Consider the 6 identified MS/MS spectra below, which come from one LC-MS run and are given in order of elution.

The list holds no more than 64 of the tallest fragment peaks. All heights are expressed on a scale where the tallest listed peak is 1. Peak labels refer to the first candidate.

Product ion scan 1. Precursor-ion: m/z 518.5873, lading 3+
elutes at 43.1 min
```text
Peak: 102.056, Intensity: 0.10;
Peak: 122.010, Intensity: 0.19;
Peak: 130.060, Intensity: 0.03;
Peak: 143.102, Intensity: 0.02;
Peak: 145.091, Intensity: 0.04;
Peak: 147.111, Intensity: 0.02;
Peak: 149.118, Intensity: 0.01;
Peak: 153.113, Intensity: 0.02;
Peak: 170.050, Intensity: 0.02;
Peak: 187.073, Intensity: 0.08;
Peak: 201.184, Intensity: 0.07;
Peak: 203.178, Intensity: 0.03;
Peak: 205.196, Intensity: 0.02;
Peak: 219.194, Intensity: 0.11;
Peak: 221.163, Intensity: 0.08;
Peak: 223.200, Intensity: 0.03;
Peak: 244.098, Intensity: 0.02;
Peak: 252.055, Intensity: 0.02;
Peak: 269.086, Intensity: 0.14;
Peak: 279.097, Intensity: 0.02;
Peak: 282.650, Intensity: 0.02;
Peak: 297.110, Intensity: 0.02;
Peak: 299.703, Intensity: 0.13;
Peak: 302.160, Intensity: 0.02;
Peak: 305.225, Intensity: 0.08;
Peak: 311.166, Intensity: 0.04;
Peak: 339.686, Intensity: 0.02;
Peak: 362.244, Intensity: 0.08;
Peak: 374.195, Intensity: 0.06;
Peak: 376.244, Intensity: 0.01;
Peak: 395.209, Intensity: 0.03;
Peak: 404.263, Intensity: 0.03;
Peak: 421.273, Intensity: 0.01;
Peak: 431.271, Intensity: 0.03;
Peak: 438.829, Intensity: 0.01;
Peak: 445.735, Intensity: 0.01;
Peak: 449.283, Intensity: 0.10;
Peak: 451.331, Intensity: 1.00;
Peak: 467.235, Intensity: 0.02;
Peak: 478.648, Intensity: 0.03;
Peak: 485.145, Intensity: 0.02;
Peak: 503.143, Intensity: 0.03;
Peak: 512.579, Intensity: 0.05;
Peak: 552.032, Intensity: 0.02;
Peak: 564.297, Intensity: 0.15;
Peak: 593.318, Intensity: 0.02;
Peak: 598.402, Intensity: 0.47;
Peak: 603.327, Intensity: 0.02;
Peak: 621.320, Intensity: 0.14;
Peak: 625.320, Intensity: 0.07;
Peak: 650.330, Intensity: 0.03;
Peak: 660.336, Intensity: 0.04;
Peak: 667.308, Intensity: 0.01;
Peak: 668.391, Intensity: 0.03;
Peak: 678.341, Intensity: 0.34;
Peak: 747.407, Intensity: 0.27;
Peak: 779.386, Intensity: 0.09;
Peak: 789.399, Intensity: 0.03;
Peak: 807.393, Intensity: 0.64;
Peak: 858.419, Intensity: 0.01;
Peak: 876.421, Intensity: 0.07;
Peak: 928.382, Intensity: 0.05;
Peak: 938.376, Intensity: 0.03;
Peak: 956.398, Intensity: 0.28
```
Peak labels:
451.331 y1 +K(itraq8)
598.402 y2 +F
299.703 y2²⁺
747.407 y3 +C(mmts)
374.195 y3²⁺
876.421 y4 +E
467.235 y5²⁺ +G
362.244 b1 +(itraq8)-G
449.283 b2 +S
564.297 b3 +N(deam)
621.320 b4 +G
678.341 b5 +G
807.393 b6 +E
956.398 b7 +C(mmts)
858.419 y4-H2O
431.271 b2-H2O
603.327 b4-H2O
660.336 b5-H2O
789.399 b6-H2O
938.376 b7-H2O
421.273 a2
512.579 precursor-H2O³⁺
187.073 internal GE
244.098 internal GGE
102.056 immonium E
Best candidate: (itraq8)-GSN(deam)GGEC(mmts)FK(itraq8)
Reliability: secure
Modifications: an iTRAQ 8-plex tag on the N-terminus, deamidation on N3, methylthio (MMTS) blocking on C7 and an iTRAQ 8-plex tag on K9
Formula: C51[13C]14H104N16[15N]2O21S2
Calculated monoisotopic mass: 1552.7475 Da
Order taken from the database: none

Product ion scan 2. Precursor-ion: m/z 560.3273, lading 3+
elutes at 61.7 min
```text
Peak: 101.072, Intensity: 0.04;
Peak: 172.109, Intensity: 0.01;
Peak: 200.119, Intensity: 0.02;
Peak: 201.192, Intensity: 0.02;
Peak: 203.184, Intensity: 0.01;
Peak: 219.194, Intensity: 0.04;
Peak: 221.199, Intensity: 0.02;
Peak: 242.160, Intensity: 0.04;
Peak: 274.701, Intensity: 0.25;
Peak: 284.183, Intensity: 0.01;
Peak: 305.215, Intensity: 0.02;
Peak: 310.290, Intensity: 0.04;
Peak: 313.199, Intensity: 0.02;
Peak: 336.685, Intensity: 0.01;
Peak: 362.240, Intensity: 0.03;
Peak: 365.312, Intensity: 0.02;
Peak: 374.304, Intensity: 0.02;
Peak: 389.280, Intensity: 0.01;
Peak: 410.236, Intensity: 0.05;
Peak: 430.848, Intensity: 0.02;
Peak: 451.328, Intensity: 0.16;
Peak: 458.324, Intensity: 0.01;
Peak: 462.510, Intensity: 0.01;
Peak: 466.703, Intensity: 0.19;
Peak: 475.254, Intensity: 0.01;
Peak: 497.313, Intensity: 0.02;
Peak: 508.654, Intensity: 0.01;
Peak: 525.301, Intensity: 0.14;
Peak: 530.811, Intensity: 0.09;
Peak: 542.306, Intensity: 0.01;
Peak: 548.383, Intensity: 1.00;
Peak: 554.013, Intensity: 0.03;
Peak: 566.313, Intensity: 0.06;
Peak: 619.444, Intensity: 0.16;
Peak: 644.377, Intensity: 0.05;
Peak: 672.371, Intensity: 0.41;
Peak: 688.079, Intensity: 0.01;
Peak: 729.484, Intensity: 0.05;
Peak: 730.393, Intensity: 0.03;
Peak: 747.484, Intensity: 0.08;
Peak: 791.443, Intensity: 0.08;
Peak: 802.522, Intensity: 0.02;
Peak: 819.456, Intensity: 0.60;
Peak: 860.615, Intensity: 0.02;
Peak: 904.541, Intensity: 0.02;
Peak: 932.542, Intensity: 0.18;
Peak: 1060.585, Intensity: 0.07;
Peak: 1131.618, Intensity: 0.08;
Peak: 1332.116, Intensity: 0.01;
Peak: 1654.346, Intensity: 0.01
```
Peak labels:
451.328 y1 +K(itraq8)
548.383 y2 +P
274.701 y2²⁺
619.444 y3 +A
747.484 y4 +Q
362.240 b1 +(itraq8)-G
525.301 b2 +Y
672.371 b3 +F
819.456 b4 +F
932.542 b5 +I
1060.585 b6 +Q
1131.618 b7 +A
497.313 a2
644.377 a3
904.541 a5
101.072 immonium Q
305.215 cleaved tag
Best candidate: (itraq8)-GYFFIQAPK(itraq8)
Reliability: secure
Modifications: an iTRAQ 8-plex tag on the N-terminus and an iTRAQ 8-plex tag on K9
Formula: C68[13C]14H123N17[15N]2O18
Calculated monoisotopic mass: 1677.9704 Da
Specificity: one end was not made by the enzyme
Order taken from the database: none

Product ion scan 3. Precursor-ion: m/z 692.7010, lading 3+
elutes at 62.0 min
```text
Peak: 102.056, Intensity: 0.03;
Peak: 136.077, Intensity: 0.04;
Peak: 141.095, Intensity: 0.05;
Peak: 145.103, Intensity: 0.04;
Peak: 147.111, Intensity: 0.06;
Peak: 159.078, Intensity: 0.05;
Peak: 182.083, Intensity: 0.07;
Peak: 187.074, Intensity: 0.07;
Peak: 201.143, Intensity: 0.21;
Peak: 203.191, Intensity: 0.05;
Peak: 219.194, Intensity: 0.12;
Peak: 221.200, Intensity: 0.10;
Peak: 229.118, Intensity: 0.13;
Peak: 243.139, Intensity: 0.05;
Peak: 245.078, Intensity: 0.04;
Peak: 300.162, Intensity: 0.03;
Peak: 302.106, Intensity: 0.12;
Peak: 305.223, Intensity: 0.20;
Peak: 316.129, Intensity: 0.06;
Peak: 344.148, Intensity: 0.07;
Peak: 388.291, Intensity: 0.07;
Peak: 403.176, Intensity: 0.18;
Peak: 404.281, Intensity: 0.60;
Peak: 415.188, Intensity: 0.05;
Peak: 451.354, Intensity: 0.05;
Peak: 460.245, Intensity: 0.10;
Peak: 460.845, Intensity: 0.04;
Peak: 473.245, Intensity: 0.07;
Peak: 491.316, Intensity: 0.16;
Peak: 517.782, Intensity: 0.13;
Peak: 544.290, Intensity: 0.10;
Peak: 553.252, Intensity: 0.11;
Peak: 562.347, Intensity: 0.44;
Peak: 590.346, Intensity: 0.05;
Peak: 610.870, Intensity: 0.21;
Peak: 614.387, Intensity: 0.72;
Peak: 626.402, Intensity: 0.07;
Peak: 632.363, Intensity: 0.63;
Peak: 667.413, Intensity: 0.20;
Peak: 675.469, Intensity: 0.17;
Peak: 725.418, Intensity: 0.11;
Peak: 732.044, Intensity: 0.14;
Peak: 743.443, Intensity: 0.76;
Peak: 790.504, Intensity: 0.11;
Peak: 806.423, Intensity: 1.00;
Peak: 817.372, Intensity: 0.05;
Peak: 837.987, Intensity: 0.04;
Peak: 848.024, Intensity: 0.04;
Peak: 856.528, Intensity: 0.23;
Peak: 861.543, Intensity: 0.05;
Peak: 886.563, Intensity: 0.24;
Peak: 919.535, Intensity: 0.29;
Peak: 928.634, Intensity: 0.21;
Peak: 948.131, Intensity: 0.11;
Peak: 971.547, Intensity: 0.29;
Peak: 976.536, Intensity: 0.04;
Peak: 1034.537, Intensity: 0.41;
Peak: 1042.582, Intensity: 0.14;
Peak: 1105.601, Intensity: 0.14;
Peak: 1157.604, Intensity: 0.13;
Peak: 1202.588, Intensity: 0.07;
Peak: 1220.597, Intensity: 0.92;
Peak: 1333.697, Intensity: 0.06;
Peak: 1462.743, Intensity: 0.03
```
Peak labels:
182.083 y1 +Y
614.387 y2 +K(itraq8)
743.443 y3 +E
856.528 y4 +L
971.547 y5 +D
1042.582 y6 +A
1157.604 y7 +D
404.281 b1 +(itraq8)-V
491.316 b2 +S
562.347 b3 +A
806.423 b5 +ED
919.535 b6 +L
1034.537 b7 +D
1105.601 b8 +A
1220.597 b9 +D
1333.697 b10 +L
1462.743 b11 +E
725.418 y3-H2O
1202.588 b9-H2O
159.078 internal SA
187.074 internal DA
229.118 internal DL
243.139 internal LE
245.078 internal ED
300.162 internal LDA
302.106 internal DAD
344.148 internal DLD
415.188 internal DLDA
102.056 immonium E
136.077 immonium Y
Best candidate: (itraq8)-VSAEDLDADLEK(itraq8)Y
Reliability: secure
Modifications: an iTRAQ 8-plex tag on the N-terminus and an iTRAQ 8-plex tag on K12
Formula: C77[13C]14H146N20[15N]2O32
Calculated monoisotopic mass: 2075.0884 Da
Specificity: one end was not made by the enzyme
Order taken from the database: E4-D5

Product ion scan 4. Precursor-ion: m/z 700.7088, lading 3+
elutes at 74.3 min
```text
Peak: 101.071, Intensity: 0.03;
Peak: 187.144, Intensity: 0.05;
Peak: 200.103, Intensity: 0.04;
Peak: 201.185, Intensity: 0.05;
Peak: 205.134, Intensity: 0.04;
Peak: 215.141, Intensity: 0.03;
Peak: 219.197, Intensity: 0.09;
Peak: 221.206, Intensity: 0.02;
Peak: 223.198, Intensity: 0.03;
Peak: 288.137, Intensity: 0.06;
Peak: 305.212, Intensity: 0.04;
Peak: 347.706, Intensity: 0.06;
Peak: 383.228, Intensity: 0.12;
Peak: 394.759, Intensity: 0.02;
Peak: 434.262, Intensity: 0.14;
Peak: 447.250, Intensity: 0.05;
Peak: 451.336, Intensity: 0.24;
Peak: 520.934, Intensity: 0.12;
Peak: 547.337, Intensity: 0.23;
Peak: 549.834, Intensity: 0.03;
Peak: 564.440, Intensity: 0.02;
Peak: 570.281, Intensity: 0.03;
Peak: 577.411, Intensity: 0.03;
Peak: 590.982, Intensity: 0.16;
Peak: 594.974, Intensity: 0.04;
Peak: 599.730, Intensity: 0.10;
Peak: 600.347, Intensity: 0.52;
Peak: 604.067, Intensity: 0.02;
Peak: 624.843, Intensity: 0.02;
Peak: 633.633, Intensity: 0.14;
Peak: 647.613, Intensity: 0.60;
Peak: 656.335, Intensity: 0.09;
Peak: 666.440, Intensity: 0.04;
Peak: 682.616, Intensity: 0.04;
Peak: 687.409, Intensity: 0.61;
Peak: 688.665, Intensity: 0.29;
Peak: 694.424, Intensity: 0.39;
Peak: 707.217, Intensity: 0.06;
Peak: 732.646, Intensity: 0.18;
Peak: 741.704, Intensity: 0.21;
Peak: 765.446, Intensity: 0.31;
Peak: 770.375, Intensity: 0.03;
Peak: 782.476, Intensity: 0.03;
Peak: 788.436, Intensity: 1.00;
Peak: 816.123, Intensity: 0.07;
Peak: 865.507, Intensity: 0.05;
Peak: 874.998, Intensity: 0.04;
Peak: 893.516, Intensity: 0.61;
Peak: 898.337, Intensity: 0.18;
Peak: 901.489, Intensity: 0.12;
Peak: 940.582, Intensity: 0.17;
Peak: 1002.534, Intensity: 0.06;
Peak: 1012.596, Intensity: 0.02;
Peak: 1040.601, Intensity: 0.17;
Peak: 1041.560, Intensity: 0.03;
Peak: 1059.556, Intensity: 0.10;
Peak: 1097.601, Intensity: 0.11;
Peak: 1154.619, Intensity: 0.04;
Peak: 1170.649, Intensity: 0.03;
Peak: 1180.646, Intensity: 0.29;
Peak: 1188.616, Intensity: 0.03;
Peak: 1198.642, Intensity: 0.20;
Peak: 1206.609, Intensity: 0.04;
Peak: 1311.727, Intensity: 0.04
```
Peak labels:
451.336 y1 +K(itraq8)
901.489 y5
1002.534 y6 +T
1059.556 y7 +G
1206.609 y8 +F
434.262 b1 +(itraq8)-E
547.337 b2 +L
694.424 b3 +F
765.446 b4 +A
893.516 b5 +Q
1040.601 b6 +F
1097.601 b7 +G
1198.642 b8 +T
1311.727 b9 +I
770.375 y4-H2O
1041.560 y7-H2O
1188.616 y8-H2O
1180.646 b8-H2O
666.440 a3
865.507 a5
1012.596 a6
1170.649 a8
101.071 immonium Q
305.212 cleaved tag
Best candidate: (itraq8)-ELFAQFGTITSC(mmts)K(itraq8) isolated at M+1
Reliability: secure
Modifications: an iTRAQ 8-plex tag on the N-terminus, methylthio (MMTS) blocking on C12 and an iTRAQ 8-plex tag on K13
Formula: C80[13C]14H151N21[15N]2O26S2
Calculated monoisotopic mass: 2098.1052 Da
Order taken from the database: T10-C12

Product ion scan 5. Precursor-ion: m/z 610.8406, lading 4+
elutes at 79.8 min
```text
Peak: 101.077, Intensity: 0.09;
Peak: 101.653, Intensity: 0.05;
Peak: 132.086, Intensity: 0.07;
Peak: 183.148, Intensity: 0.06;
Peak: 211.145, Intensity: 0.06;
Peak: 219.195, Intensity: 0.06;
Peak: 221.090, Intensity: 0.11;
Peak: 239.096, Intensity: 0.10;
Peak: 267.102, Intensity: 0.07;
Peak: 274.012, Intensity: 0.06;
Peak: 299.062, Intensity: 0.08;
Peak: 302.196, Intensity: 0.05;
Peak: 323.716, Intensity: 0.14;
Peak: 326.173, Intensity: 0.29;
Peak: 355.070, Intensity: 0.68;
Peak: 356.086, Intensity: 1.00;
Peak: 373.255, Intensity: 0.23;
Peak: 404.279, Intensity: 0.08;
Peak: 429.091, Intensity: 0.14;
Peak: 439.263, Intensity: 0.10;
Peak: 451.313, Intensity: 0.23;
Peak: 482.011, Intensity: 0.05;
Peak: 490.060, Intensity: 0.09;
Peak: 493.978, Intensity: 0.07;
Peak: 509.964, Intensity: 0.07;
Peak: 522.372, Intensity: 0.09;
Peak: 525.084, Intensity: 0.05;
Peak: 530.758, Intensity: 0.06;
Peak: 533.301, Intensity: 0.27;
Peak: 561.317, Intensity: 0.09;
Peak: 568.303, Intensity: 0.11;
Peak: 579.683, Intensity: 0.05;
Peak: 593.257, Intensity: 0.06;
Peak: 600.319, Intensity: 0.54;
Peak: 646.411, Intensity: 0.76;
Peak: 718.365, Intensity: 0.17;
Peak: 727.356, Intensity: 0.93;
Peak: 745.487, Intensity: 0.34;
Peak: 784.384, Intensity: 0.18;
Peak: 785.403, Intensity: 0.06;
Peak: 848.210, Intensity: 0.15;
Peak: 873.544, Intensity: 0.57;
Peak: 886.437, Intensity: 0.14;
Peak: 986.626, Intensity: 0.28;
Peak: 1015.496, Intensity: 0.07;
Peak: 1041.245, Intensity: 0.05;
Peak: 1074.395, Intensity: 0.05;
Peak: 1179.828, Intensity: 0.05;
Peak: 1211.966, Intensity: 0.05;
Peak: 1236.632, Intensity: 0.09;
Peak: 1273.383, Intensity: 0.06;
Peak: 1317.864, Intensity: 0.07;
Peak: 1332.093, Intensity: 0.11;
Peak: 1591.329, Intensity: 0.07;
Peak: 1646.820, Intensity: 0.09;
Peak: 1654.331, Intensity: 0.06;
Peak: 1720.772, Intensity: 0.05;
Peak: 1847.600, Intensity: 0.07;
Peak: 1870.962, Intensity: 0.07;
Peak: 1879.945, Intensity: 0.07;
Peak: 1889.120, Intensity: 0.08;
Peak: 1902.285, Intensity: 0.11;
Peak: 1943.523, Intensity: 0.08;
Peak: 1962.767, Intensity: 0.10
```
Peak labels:
451.313 y1 +K(itraq8)
600.319 y2 +C(mmts)
785.403 y4 +GQ
886.437 y5 +T
1015.496 y6 +E
727.356 y10²⁺
404.279 b1 +(itraq8)-V
646.411 b3 +EL
745.487 b4 +V
873.544 b5 +Q
986.626 b6 +L
718.365 y10-H2O²⁺
183.148 internal LP-CO
211.145 internal LP
326.173 internal PLD
439.263 internal LPLD
568.303 internal PLDLE
Best candidate: (itraq8)-VELVQLPLDLETGQC(mmts)K(itraq8) isolated at M+1
Reliability: secure
Modifications: an iTRAQ 8-plex tag on the N-terminus, methylthio (MMTS) blocking on C15 and an iTRAQ 8-plex tag on K16
Formula: C93[13C]14H183N25[15N]2O32S2
Calculated monoisotopic mass: 2438.3374 Da
Order taken from the database: E2-L3, P7-L10, G13-Q14

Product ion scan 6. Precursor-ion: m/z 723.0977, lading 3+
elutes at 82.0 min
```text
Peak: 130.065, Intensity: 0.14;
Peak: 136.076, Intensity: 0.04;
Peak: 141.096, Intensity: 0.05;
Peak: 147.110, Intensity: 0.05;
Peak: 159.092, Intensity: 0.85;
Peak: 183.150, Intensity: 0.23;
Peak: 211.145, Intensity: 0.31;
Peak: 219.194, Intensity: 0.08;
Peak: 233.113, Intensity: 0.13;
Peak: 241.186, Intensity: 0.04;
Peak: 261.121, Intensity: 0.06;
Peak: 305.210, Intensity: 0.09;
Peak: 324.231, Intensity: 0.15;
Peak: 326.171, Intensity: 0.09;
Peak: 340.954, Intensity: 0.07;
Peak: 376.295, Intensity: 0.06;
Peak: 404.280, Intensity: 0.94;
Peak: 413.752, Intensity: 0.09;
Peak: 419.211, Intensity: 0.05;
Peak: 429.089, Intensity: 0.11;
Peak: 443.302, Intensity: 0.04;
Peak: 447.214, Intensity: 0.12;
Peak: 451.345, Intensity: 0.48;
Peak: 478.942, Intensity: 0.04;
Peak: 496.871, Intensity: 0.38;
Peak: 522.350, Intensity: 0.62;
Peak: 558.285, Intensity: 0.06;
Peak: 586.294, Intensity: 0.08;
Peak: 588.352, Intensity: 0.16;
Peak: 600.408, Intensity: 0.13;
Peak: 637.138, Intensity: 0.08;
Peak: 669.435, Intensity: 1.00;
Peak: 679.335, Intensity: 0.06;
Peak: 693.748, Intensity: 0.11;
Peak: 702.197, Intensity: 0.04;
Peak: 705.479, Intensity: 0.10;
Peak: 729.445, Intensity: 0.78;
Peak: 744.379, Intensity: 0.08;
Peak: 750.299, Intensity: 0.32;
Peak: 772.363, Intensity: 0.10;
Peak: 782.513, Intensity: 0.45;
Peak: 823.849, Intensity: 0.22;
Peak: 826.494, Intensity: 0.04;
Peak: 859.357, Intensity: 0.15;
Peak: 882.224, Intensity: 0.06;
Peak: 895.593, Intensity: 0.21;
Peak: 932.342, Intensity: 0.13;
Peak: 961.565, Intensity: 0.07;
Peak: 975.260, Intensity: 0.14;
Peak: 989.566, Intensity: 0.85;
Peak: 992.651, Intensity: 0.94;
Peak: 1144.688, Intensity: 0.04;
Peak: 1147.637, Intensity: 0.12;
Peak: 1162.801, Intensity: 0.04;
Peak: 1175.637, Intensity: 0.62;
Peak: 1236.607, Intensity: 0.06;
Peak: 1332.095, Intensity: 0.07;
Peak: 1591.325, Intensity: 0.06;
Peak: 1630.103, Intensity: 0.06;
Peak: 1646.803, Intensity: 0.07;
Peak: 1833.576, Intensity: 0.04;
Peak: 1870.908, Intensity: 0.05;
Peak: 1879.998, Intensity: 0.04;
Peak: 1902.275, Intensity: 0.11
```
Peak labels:
522.350 y2 +AK(itraq8)
669.435 y3 +F
782.513 y4 +L
895.593 y5 +L
992.651 y6 +P
404.280 b1 +(itraq8)-V
600.408 b3 +PV
729.445 b4 +E
826.494 b5 +P
989.566 b6 +Y
1175.637 b7 +W
376.295 a1
961.565 a6
1147.637 a7
183.150 internal PL-CO
211.145 internal PL
261.121 internal PY
324.231 internal PLL
326.171 internal PVE
586.294 internal PVEPY
772.363 internal PVEPYW
136.076 immonium Y
159.092 immonium W
305.210 cleaved tag
Best candidate: (itraq8)-VPVEPYWPLLFAK(itraq8)
Reliability: secure
Modifications: an iTRAQ 8-plex tag on the N-terminus and an iTRAQ 8-plex tag on K13
Formula: C94[13C]14H163N21[15N]2O23
Calculated monoisotopic mass: 2166.2703 Da
Specificity: one end was not made by the enzyme
Order taken from the database: P2-V3, A12-K13

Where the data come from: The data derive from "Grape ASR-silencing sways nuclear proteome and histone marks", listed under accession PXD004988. This sample is of Vitis vinifera origin. The sample: strain: 41B embryogenic cell line; material: nuclei of embryogenic suspension cells; medium: half-strength MS medium with glycerol, maltose and naphthoxyacetic acid; extract: NaCl fraction (nucleosolic proteins); itraq mix: wild type (4 channels) and VvMSA-RNAi (4 channels). Peptides were produced with trypsin as the protease. The spectra were recorded on LTQ Orbitrap Velos.